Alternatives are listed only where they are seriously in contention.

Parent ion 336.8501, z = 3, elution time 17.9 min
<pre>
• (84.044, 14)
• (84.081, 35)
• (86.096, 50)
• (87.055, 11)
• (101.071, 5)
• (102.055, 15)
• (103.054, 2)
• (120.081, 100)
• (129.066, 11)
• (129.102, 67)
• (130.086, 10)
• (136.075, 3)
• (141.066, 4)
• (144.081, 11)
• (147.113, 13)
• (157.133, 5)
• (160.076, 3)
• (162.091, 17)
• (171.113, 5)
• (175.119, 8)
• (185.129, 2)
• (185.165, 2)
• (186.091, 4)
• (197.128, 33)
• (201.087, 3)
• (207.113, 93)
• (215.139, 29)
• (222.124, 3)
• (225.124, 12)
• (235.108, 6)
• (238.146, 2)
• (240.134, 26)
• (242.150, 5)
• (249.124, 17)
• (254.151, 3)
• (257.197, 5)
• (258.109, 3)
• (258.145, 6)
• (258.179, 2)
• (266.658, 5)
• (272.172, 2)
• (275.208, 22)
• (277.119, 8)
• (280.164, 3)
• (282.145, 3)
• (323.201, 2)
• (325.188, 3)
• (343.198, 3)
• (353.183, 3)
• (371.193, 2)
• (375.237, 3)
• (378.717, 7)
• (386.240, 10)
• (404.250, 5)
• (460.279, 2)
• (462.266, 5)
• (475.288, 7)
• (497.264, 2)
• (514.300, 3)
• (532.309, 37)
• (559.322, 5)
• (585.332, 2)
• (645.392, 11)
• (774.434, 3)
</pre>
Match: SFELGAEKK - 99%
Mods: none; Elemental formula: C45H73N11O15; Calculated monoisotopic mass: 1007.5288 Da; Mass error: -0.3 ppm; Cleavages seen: 7 of 8; Taxon: Toxoplasma gondii
Interpreted peaks: {"120.08": "imm. F", "207.11": "a2", "129.10": "y1-18", "86.10": "imm. L/I", "532.31": "y5", "84.08": "imm. K-17", "275.21": "y2", "249.12": "FE-28 internal", "102.06": "imm. E", "84.04": "imm. E-18", "147.11": "y1", "645.39": "y6", "129.07": "GA internal", "130.09": "y1-17", "386.24": "y3-18", "277.12": "FE internal", "475.29": "y4", "378.72": "y7-18^2", "235.11": "b2", "258.15": "y5-17^2", "101.07": "GA-28 internal", "171.11": "LG internal", "404.25": "y3", "257.20": "y2-18", "266.66": "y5^2", "242.15": "LGA internal", "774.43": "y7", "514.30": "y5-18", "258.11": "GAE internal", "201.09": "AE internal", "258.18": "y2-17", "371.19": "ELGA internal", "238.15": "y4^2", "323.20": "y6^2"}

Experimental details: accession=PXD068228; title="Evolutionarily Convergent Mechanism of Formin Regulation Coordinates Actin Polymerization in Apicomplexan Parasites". The specimen is from Toxoplasma gondii ME49. The proteins were cleaved with trypsin. Acquisition was done on Orbitrap Eclipse.